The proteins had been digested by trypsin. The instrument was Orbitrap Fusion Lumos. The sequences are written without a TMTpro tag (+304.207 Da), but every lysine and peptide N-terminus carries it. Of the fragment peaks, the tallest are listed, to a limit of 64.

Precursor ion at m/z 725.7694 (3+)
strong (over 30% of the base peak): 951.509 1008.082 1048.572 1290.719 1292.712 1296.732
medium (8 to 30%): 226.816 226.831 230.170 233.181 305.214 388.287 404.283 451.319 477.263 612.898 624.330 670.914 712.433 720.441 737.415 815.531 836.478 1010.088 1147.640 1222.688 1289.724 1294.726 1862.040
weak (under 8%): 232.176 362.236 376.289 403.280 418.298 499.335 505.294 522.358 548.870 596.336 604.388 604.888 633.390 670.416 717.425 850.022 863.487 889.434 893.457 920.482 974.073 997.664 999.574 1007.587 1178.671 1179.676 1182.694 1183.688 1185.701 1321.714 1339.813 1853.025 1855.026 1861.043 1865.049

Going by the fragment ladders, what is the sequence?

The uncharged mass of the precursor at m/z 725.7694 (3+) is 2174.286 Da.

With water plus a proton (19.018) as the starting point, the y ladder from the C-terminus reads:
y1 451.319: +432.301 = K(+304.21)
y3 997.664: +546.345 = possibly K(+304.21) + N (order not shown)
y(n) 1339.813: +342.149 = a stretch of undetermined residues
Step from the last y ion to MH+: 835.48 = a stretch of undetermined residues

b series, N-terminal end first, starting from the mass of a proton (1.007):
b1 362.236: +361.229 = G with the terminal +304.21
b2 477.263: +115.027 = D
b3 624.330: +147.067 = F
b4 737.415: +113.085 = L/I
b5 836.478: +99.063 = V
b6 951.509: +115.031 = perhaps D

b 951.509 plus y 997.664 differs from the neutral mass plus two protons by 227.13 = possibly A + R, or L/I + N, or Q + V (order not shown)

Putting the steps together: GDFLV{115.031}{227.13}{546.345}K. This is not a full sequence. Leu and Ile weigh the same, so both are written L.

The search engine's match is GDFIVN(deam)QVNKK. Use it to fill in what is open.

The gap of 115.031 is N(deam), calculated 115.027.
The gap of 227.13 is QV, calculated 227.127.
The gap of 546.345 is NK(tmtpro), calculated 546.345.
Its calculated mass is 2174.288 Da, and the precursor gives 2174.286.

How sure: 99%
Assigned peaks:
305.214 whole tag
362.236 b1
451.319 y1
477.263 b2
499.335 y3^2
548.870 y4^2
596.336 a3
604.388 y5-17^2
604.888 y5-17^2 isotope
612.898 y5^2
624.330 b3
670.416 y6^2
670.914 y6^2 isotope
737.415 b4
836.478 b5
850.022 y9^2
951.509 b6
997.664 y3
1339.813 y6